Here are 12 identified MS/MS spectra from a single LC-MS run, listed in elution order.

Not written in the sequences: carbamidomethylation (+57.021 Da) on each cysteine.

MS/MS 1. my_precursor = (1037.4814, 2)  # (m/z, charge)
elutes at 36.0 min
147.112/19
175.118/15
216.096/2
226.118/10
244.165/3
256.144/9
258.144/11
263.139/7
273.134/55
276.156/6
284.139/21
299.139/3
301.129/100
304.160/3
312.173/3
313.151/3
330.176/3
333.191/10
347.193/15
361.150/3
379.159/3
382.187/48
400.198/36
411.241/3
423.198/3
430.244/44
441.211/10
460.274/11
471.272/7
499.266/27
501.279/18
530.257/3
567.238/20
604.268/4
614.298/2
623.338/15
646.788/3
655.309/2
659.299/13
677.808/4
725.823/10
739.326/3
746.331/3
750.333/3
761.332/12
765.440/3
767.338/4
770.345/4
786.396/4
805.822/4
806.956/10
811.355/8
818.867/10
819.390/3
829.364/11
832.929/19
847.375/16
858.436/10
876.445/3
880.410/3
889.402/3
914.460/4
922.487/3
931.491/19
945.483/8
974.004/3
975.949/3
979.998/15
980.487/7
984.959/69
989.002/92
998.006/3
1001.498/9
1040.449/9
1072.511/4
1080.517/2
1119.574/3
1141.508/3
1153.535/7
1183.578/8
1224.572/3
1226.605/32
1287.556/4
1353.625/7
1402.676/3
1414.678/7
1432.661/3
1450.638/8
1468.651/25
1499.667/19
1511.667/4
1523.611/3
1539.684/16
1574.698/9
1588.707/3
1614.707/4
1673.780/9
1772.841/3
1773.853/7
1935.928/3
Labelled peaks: [(147.112, "y1"), (276.156, "y2"), (347.193, "y3"), (460.274, "y4"), (623.338, "y5"), (786.396, "y6"), (914.460, "y7"), (1001.498, "y8"), (1226.605, "y10"), (1414.678, "y12"), (1574.698, "y13"), (1673.780, "y14"), (1772.841, "y15"), (1935.928, "y16"), (301.129, "b2"), (400.198, "b3"), (499.266, "b4"), (659.299, "b5"), (746.331, "b6"), (847.375, "b7"), (1450.638, "b12"), (725.823, "b12++"), (258.144, "y2-H2O"), (382.187, "b3-H2O"), (829.364, "b7-H2O"), (1141.508, "b10-H2O"), (273.134, "a2"), (471.272, "a4"), (216.096, "internal QS"), (226.118, "internal PQ"), (263.139, "internal YV"), (313.151, "internal PQS"), (361.150, "internal SQY-H2O"), (379.159, "internal SQY"), (441.211, "internal PQSQ"), (604.268, "internal PQSQY"), (767.338, "internal PQSQYY"), (1773.853, "y15 isotope")]
Shortlist:
- HYVVCSTPQSQYYLAEK at M+1	high, 90%
Modifications: only the fixed ones
Elemental formula: C93H137N23O29S
Theoretical neutral mass: 2071.9673 Da
Cleavages seen: 15 of 16
Source protein: Tyrosine-protein kinase BTK (BTK, Q06187)
Order taken from the database: P8-Q9

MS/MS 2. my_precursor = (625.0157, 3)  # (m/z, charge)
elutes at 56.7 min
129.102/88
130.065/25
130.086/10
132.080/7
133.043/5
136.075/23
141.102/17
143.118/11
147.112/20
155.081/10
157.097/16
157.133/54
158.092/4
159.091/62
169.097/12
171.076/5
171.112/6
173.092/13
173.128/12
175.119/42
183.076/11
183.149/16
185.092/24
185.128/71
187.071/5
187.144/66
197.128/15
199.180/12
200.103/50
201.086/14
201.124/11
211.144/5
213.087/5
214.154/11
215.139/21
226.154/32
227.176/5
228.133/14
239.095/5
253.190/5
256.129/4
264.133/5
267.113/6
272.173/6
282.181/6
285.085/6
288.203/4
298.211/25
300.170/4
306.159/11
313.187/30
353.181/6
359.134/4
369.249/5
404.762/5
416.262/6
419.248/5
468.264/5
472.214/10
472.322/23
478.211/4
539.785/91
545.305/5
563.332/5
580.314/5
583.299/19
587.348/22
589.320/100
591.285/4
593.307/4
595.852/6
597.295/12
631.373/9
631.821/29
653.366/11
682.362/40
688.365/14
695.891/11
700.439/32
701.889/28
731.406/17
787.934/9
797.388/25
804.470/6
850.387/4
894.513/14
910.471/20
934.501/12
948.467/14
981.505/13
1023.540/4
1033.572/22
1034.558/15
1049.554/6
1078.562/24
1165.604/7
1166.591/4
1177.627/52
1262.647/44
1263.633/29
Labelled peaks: [(175.119, "y1"), (288.203, "y2"), (416.262, "y3"), (545.305, "y4"), (682.362, "y5"), (797.388, "y6"), (910.471, "y7"), (981.505, "y8"), (1078.562, "y9"), (539.785, "y9++"), (1165.604, "y10"), (583.299, "y10++"), (1262.647, "y11"), (631.821, "y11++"), (688.365, "y12++"), (185.128, "b2"), (298.211, "b3"), (369.249, "b4"), (158.092, "y1-NH3"), (157.133, "a2"), (256.129, "internal SPA"), (282.181, "internal PAI"), (313.187, "internal IAQ"), (353.181, "internal PSPA")]
Shortlist:
- ALIAQLPSPAIDHEQLR at M+1	high, 90%
Modifications: none
Elemental formula: C83H138N24O25
Theoretical neutral mass: 1871.0265 Da
Cleavages seen: 15 of 16
Source protein: Microtubule-actin cross-linking factor 1, isoforms 6/7 (MACF1, O94854)
Order taken from the database: A1-L2

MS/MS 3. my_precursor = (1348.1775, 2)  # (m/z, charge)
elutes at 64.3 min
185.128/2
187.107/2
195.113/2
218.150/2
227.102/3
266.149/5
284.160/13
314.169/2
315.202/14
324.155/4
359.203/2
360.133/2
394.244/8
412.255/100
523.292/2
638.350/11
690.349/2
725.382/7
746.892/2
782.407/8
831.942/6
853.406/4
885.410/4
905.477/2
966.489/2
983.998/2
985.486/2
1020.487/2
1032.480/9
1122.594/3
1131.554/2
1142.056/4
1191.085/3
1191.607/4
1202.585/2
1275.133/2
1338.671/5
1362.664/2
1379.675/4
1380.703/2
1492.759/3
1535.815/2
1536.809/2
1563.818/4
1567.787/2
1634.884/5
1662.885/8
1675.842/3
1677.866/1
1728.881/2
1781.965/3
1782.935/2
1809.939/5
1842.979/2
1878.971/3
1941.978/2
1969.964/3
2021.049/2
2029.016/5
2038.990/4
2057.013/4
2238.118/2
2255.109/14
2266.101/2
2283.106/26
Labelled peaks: [(218.150, "y2"), (315.202, "y3"), (412.255, "y4"), (638.350, "y6"), (725.382, "y7"), (885.410, "y8"), (1032.480, "y9"), (1131.554, "y10"), (1202.585, "y11"), (1728.881, "y15"), (1191.085, "y21++"), (185.128, "b2"), (314.169, "b3"), (853.406, "b8"), (966.489, "b9"), (1122.594, "b10"), (1379.675, "b12"), (690.349, "b12++"), (1492.759, "b13"), (746.892, "b13++"), (1563.818, "b14"), (782.407, "b14++"), (1662.885, "b15"), (831.942, "b15++"), (1809.939, "b16"), (905.477, "b16++"), (1969.964, "b17"), (985.486, "b17++"), (2057.013, "b18"), (2283.106, "b20"), (1142.056, "b20++"), (394.244, "y4-H2O"), (523.292, "y5-H2O"), (1362.664, "b12-NH3"), (2038.990, "b18-H2O"), (1020.487, "b18-NH3++"), (2266.101, "b20-NH3"), (1535.815, "a14"), (1634.884, "a15"), (1941.978, "a17"), (2029.016, "a18"), (2255.109, "a20"), (1338.671, "parent-H2O++"), (195.113, "internal PP"), (227.102, "internal PE"), (266.149, "internal PPA"), (324.155, "internal PEP"), (1536.809, "a14 isotope")]
Shortlist:
- ALEATTEHIRQELAVFCSPEPPAK at M+1	high, 90%
Modifications: only the fixed ones
Elemental formula: C118H188N32O38S
Theoretical neutral mass: 2693.3483 Da
Cleavages seen: 15 of 23
Source protein: Talin-1 (TLN1, Q9Y490)
Order taken from the database: A1-L2, A4-H8, Q11-E12, P19-E20, A23-K24

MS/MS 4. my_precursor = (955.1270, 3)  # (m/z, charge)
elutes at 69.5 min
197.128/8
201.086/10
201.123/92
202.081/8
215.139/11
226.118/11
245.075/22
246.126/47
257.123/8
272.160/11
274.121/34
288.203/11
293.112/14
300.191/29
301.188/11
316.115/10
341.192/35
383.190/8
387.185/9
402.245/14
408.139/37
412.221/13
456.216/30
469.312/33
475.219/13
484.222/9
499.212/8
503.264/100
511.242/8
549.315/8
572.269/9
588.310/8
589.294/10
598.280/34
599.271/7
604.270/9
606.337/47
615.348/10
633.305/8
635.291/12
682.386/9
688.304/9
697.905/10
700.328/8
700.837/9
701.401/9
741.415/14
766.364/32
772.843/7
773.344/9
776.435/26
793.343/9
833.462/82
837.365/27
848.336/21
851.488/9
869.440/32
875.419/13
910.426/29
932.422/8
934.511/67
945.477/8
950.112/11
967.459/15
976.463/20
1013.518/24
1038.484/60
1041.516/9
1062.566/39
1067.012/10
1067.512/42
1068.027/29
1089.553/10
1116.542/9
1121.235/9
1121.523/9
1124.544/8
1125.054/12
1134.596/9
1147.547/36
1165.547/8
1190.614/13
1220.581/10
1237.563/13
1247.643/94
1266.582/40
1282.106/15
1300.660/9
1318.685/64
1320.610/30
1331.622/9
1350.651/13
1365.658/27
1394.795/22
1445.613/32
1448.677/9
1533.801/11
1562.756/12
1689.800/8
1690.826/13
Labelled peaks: [(288.203, "y2"), (402.245, "y3"), (549.315, "y4"), (606.337, "y5"), (776.435, "y7"), (833.462, "y8"), (934.511, "y9"), (1062.566, "y10"), (1190.614, "y12"), (1247.643, "y13"), (1318.685, "y14"), (197.128, "b2"), (383.190, "b4"), (511.242, "b5"), (598.280, "b6"), (766.364, "b8"), (910.426, "b10"), (967.459, "b11"), (1038.484, "b12"), (1445.613, "b15"), (1300.660, "y14-H2O"), (1124.544, "y24-NH3++"), (202.081, "internal GSG"), (226.118, "internal PAG"), (257.123, "internal GAQ"), (408.139, "internal YED"), (499.212, "internal PADQS"), (1125.054, "y24-NH3++ isotope")]
Shortlist:
- VPADQSPAGSGAYEDVAGGAQTGGLGFNLR at M+1	high, 90%
Modifications: none
Elemental formula: C122H188N36O44
Theoretical neutral mass: 2861.3580 Da
Cleavages seen: 20 of 29
Source protein: Tyrosine-protein phosphatase non-receptor type 18 (PTPN18, Q99952)
Order taken from the database: V1-P2, A3-D4, P7-A8, G9-S10, Y13-D15, G19-A20, G24-L25, L29-R30

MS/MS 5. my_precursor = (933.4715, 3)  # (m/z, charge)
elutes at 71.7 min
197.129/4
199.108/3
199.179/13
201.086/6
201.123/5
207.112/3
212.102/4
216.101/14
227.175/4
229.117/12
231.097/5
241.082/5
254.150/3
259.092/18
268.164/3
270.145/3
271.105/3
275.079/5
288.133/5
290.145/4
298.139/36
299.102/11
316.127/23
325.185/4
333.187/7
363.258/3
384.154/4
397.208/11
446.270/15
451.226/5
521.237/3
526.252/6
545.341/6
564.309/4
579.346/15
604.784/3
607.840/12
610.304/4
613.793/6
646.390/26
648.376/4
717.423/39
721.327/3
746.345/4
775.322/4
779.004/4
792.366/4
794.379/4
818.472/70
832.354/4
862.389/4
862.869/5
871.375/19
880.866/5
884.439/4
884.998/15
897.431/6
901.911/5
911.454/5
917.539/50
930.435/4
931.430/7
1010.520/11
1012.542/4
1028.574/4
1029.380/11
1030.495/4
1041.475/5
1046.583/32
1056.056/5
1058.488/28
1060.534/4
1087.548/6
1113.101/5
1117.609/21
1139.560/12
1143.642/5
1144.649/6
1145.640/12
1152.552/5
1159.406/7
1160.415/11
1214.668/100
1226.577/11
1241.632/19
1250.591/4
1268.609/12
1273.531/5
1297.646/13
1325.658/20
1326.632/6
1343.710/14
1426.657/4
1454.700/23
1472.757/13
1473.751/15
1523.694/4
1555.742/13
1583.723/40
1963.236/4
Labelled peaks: [(333.187, "y3"), (446.270, "y4"), (545.341, "y5"), (646.390, "y6"), (717.423, "y7"), (818.472, "y8"), (917.539, "y9"), (1046.583, "y10"), (1117.609, "y11"), (1214.668, "y12"), (607.840, "y12++"), (1343.710, "y13"), (1472.757, "y14"), (1012.542, "y19++"), (1056.056, "y20++"), (1241.632, "y23++"), (316.127, "b2"), (930.435, "b7"), (1058.488, "b8"), (1226.577, "b10"), (613.793, "b10++"), (1325.658, "b11"), (1454.700, "b12"), (1583.723, "b13"), (792.366, "b13++"), (1028.574, "y10-H2O"), (1297.646, "y24-NH3++"), (1041.475, "b8-NH3"), (521.237, "b8-NH3++"), (604.784, "b10-H2O++"), (288.133, "a2"), (1030.495, "a8"), (1555.742, "a13"), (201.086, "internal AE"), (201.123, "internal LS"), (229.117, "internal VE"), (231.097, "internal EE-CO"), (241.082, "internal EE-H2O"), (259.092, "internal EE"), (268.164, "internal PAV"), (298.139, "internal EPA"), (397.208, "internal PAVE"), (526.252, "internal PAVEE"), (1473.751, "y14 isotope")]
Shortlist:
- WEEELSRQPAVEEPAEVTATVLASR at M+1	high, 90%
Modifications: none
Elemental formula: C121H193N33O43
Theoretical neutral mass: 2796.3930 Da
Cleavages seen: 18 of 24
Source protein: Intercellular adhesion molecule 3 (ICAM3, P32942)
Order taken from the database: W1-E2, E3-L5, P9-A10, A23-R25

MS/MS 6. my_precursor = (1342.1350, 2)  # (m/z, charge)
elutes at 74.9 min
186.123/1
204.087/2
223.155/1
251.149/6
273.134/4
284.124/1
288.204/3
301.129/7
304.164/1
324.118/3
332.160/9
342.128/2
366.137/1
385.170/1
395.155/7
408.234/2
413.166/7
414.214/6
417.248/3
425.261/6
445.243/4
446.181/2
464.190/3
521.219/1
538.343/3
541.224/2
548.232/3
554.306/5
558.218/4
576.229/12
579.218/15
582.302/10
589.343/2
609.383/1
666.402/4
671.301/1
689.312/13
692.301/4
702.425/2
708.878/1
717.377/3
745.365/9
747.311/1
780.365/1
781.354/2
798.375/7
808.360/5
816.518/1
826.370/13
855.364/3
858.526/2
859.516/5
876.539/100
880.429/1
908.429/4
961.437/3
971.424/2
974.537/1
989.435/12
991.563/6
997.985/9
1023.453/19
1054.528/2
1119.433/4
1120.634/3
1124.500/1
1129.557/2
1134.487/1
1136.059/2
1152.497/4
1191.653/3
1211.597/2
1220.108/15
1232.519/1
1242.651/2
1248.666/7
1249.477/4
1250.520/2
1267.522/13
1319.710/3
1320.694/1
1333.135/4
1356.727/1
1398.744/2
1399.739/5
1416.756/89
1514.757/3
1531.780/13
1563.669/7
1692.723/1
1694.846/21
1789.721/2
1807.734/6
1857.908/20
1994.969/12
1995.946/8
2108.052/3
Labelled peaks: [(288.204, "y2"), (425.261, "y3"), (538.343, "y4"), (609.383, "y5"), (666.402, "y6"), (876.539, "y8"), (991.563, "y9"), (1191.653, "y11"), (1248.666, "y12"), (1319.710, "y13"), (1416.756, "y14"), (708.878, "y14++"), (1531.780, "y15"), (1694.846, "y16"), (1857.908, "y17"), (1994.969, "y18"), (997.985, "y18++"), (2108.052, "y19"), (1054.528, "y19++"), (1136.059, "y20++"), (1220.108, "y22++"), (342.128, "b3"), (413.166, "b4"), (576.229, "b5"), (689.312, "b6"), (826.370, "b7"), (989.435, "b8"), (1152.497, "b9"), (1267.522, "b10"), (1563.669, "b14"), (1692.723, "b15"), (1807.734, "b16"), (408.234, "y3-NH3"), (859.516, "y8-NH3"), (974.537, "y9-NH3"), (1398.744, "y14-H2O"), (1399.739, "y14-NH3"), (1514.757, "y15-NH3"), (1211.597, "y22-NH3++"), (324.118, "b3-H2O"), (395.155, "b4-H2O"), (558.218, "b5-H2O"), (671.301, "b6-H2O"), (808.360, "b7-H2O"), (971.424, "b8-H2O"), (1134.487, "b9-H2O"), (1789.721, "b16-H2O"), (385.170, "a4"), (548.232, "a5"), (798.375, "a7"), (961.437, "a8"), (1124.500, "a9"), (1333.135, "parent-H2O++"), (223.155, "internal LH-CO"), (251.149, "internal LH"), (273.134, "internal HY-CO"), (284.124, "internal DPA"), (301.129, "internal HY"), (332.160, "internal PAY"), (414.214, "internal YLH"), (445.243, "internal PAYL"), (464.190, "internal HYY"), (541.224, "internal PAGAED"), (579.218, "internal HYYD"), (582.302, "internal PAYLH"), (589.343, "internal PLGAIH"), (745.365, "internal PAYLHY")]
Shortlist:
- EDPAYLHYYDPAGAEDPLGAIHLR	very high, 99%
Modifications: none
Elemental formula: C122H175N31O38
Theoretical neutral mass: 2682.2714 Da
Cleavages seen: 20 of 23
Source protein: Pleckstrin (PLEK, P08567)
Order taken from the database: E1-D2, P17-L18, L23-R24

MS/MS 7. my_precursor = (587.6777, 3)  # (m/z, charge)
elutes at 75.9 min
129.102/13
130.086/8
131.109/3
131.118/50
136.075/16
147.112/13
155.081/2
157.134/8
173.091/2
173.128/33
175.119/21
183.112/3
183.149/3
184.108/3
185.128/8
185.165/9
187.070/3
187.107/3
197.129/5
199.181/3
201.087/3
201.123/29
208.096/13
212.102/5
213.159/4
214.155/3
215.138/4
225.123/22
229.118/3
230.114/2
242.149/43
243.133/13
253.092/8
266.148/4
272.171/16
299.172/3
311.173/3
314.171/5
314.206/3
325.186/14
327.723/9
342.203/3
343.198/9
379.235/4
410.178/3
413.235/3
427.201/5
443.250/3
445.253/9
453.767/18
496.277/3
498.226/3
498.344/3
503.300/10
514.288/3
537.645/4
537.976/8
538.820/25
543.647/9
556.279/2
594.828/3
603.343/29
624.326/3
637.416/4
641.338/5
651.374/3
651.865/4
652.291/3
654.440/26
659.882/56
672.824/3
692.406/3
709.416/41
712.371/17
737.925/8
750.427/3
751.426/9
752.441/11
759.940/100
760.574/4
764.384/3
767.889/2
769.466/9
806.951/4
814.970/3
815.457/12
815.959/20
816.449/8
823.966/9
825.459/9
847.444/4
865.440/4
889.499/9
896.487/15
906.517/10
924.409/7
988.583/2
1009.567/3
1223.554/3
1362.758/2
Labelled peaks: [(175.119, "y1"), (272.171, "y2"), (654.440, "y5"), (327.723, "y5++"), (769.466, "y6"), (906.517, "y7"), (453.767, "y7++"), (503.300, "y8++"), (538.820, "y9++"), (603.343, "y10++"), (659.882, "y11++"), (709.416, "y12++"), (759.940, "y13++"), (823.966, "y14++"), (242.149, "b2"), (343.198, "b3"), (496.277, "b9++"), (637.416, "y5-NH3"), (752.441, "y6-NH3"), (889.499, "y7-NH3"), (445.253, "y7-NH3++"), (594.828, "y10-NH3++"), (651.374, "y11-NH3++"), (751.426, "y13-NH3++"), (814.970, "y14-H2O++"), (815.457, "y14-NH3++"), (225.123, "b2-NH3"), (325.186, "b3-H2O"), (214.155, "a2"), (173.091, "internal EA-CO"), (173.128, "internal TV-CO"), (183.112, "internal TV-H2O"), (185.165, "internal VL-CO"), (201.087, "internal EA"), (201.123, "internal TV"), (212.102, "internal QT-H2O"), (213.159, "internal VL"), (215.138, "internal LE-CO"), (229.118, "internal DL"), (230.114, "internal QT"), (243.133, "internal LE"), (253.092, "internal HD"), (314.171, "internal LEA"), (314.206, "internal TVL"), (342.203, "internal VLE"), (443.250, "internal TVLE"), (815.959, "y14-NH3++ isotope")]
Shortlist:
- LQTVLEAVHDLLRPR at M+1	high, 90%
Modifications: none
Elemental formula: C78H134N24O22
Theoretical neutral mass: 1759.0105 Da
Cleavages seen: 12 of 14
Source protein: Beta-parvin (PARVB, Q9HBI1)
Order taken from the database: L11-R13

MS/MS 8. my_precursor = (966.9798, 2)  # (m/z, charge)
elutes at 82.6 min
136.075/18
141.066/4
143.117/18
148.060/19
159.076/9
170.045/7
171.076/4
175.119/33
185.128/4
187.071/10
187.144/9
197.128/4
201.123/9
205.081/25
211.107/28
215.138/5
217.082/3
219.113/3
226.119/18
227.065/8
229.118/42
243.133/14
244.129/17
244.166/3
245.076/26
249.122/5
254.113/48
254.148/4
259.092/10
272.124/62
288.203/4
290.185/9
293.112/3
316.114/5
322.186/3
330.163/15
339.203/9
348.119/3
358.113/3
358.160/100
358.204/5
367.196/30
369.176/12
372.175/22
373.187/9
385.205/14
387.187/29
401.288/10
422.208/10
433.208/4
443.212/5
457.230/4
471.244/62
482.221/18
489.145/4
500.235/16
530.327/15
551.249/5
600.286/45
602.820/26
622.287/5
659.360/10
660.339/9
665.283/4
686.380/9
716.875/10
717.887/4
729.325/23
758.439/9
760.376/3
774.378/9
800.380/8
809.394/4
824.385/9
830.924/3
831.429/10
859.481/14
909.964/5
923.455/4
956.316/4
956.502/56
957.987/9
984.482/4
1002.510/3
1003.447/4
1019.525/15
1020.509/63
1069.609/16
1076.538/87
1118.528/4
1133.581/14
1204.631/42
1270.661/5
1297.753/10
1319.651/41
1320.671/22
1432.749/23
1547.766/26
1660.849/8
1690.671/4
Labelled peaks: [(175.119, "y1"), (288.203, "y2"), (401.288, "y3"), (530.327, "y4"), (659.360, "y5"), (758.439, "y6"), (859.481, "y7"), (1019.525, "y8"), (1076.538, "y9"), (1204.631, "y10"), (602.820, "y10++"), (1319.651, "y11"), (660.339, "y11++"), (1432.749, "y12"), (716.875, "y12++"), (1547.766, "y13"), (774.378, "y13++"), (1660.849, "y14"), (830.924, "y14++"), (909.964, "y16++"), (957.987, "parent-H2O++"), (330.163, "internal TLD"), (358.160, "internal VEE"), (372.175, "internal EEL"), (387.187, "internal GTLD"), (457.230, "internal LDLD"), (471.244, "internal VEEL")]
Shortlist:
- (carb)-AGTLDLDKGCTVEELLR	high, 90%
Modifications: carbamylation on the N-terminus
Elemental formula: C80H137N23O30S
Theoretical neutral mass: 1931.9622 Da
Cleavages seen: 15 of 16
Source protein: RAS guanyl-releasing protein 2 (RASGRP2, Q7LDG7)
Order taken from the database: G2-T3

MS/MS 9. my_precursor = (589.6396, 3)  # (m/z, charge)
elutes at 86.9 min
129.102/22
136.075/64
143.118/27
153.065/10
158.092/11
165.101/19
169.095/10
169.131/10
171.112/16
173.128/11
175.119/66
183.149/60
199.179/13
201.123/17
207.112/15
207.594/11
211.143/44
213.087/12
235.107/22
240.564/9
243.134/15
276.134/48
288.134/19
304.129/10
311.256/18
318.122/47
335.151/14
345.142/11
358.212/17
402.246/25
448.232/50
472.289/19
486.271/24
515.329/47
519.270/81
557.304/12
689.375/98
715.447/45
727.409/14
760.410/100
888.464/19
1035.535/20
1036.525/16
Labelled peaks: [(175.119, "y1"), (335.151, "y2"), (448.232, "y3"), (519.270, "y4"), (689.375, "y6"), (760.410, "y7"), (888.464, "y8"), (1035.535, "y9"), (158.092, "y1-NH3"), (318.122, "y2-NH3"), (288.134, "b3-H2O"), (143.118, "internal AV-CO"), (171.112, "internal AV"), (183.149, "internal PL-CO"), (207.112, "internal SF-CO"), (211.143, "internal PL"), (235.107, "internal SF"), (276.134, "internal FQ"), (358.212, "internal PLF"), (486.271, "internal QPLF"), (557.304, "internal PLFQA")]
Shortlist:
- ASFSQPLFQAVAAICR at M+1	high, 90%
Modifications: only the fixed ones
Elemental formula: C79H124N22O22S
Theoretical neutral mass: 1764.8981 Da
Cleavages seen: 8 of 15
Source protein: Fermitin family homolog 3 (FERMT3, Q86UX7)
Order taken from the database: A1-L7, V11-A12

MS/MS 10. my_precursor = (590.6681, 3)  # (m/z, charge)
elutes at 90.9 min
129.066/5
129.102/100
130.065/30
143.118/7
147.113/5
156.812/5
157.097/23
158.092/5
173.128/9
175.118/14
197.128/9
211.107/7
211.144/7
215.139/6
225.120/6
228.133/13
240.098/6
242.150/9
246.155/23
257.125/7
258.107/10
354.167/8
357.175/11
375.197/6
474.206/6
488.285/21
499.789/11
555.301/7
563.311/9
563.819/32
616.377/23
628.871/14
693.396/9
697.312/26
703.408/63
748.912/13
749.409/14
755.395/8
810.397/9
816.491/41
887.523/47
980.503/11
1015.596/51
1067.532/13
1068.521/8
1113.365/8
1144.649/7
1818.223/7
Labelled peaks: [(175.118, "y1"), (246.155, "y2"), (375.197, "y3"), (488.285, "y4"), (616.377, "y5"), (703.408, "y6"), (816.491, "y7"), (887.523, "y8"), (1015.596, "y9"), (628.871, "y11++"), (693.396, "y12++"), (157.097, "b2"), (158.092, "y1-NH3"), (499.789, "y9-NH3++"), (563.311, "y10-H2O++"), (563.819, "y10-NH3++"), (748.912, "y13-NH3++"), (129.102, "a2"), (228.133, "internal VQ"), (240.098, "internal QE-H2O"), (242.150, "internal LQ"), (257.125, "internal QQ"), (258.107, "internal QE"), (357.175, "internal VQE"), (749.409, "y13-NH3++ isotope")]
Shortlist:
- GVVQELQQAISKLEAR at M+1	high, 90%
Modifications: none
Elemental formula: C76H133N23O25
Theoretical neutral mass: 1767.9843 Da
Cleavages seen: 12 of 15
Source protein: Elongation factor 1-delta (EEF1D, P29692)
Order taken from the database: G1-V2, V3-Q4, L6-Q7

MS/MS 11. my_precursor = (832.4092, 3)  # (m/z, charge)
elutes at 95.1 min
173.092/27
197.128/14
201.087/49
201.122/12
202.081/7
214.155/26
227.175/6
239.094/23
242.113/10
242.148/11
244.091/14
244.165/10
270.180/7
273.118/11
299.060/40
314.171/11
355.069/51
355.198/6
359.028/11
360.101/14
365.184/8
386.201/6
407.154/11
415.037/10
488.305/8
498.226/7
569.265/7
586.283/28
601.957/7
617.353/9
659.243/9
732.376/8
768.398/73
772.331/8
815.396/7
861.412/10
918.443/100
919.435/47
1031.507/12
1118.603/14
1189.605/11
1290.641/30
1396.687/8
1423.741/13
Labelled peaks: [(488.305, "y4"), (617.353, "y5"), (732.376, "y6"), (861.412, "y7"), (918.443, "y8"), (1189.605, "y11"), (1290.641, "y12"), (201.087, "b2"), (314.171, "b3"), (586.283, "b6"), (498.226, "b5-NH3"), (569.265, "b6-NH3"), (173.092, "a2"), (273.118, "internal SNA"), (360.101, "internal DED"), (386.201, "internal ISNA"), (407.154, "internal DQY")]
Shortlist:
- AEISNAIDQYVTGTIGEDEDLIK at M+1	high, 85%
Modifications: none
Elemental formula: C107H172N26O42
Theoretical neutral mass: 2493.2122 Da
Cleavages seen: 10 of 22
Source protein: Bifunctional purine biosynthesis protein ATIC (ATIC, P31939)
Order taken from the database: A1-E2, S4-A6, I7-V11, G13-I15, D20-K23

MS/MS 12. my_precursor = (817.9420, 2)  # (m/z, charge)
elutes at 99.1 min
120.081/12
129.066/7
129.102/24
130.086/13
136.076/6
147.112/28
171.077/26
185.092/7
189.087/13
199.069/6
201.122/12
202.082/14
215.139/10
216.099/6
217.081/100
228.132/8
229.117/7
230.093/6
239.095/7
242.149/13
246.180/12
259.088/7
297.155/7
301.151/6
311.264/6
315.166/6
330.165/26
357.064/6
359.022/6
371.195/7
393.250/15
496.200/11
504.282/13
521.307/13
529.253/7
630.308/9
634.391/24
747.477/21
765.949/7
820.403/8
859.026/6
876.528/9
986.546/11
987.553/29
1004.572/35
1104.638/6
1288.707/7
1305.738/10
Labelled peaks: [(147.112, "y1"), (246.180, "y2"), (393.250, "y3"), (521.307, "y4"), (634.391, "y5"), (747.477, "y6"), (1004.572, "y8"), (217.081, "b2"), (330.165, "b3"), (630.308, "b6"), (129.102, "y1-H2O"), (130.086, "y1-NH3"), (504.282, "y4-NH3"), (987.553, "y8-NH3"), (199.069, "b2-H2O"), (189.087, "a2"), (201.122, "internal LS"), (202.082, "internal SN"), (228.132, "internal VQ"), (229.117, "internal DL"), (242.149, "internal LQ"), (297.155, "internal LSN-H2O"), (301.151, "internal SNV"), (315.166, "internal LSN"), (120.081, "Imm-F")]
Shortlist:
- TDLSNVQELLQFVK at M+1	high, 90%
Modifications: none
Elemental formula: C73H120N18O24
Theoretical neutral mass: 1632.8723 Da
Cleavages seen: 9 of 13
Source protein: Protein O-glucosyltransferase 1 (POGLUT1, Q8NBL1)
Order taken from the database: T1-D2, S4-V6, Q7-E8

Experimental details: The sample material stems from Homo sapiens. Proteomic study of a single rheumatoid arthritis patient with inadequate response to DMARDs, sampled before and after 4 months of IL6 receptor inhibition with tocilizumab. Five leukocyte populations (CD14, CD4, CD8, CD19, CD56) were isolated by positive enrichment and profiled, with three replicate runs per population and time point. Experimental condition: clinical group: rheumatoid arthritis; material: CD8+ T cells; treatment: tocilizumab; time: 4 months; method: LC-MS/MS Q Exactive. The digestion used trypsin. The technique used to fragment the peptides was HCD.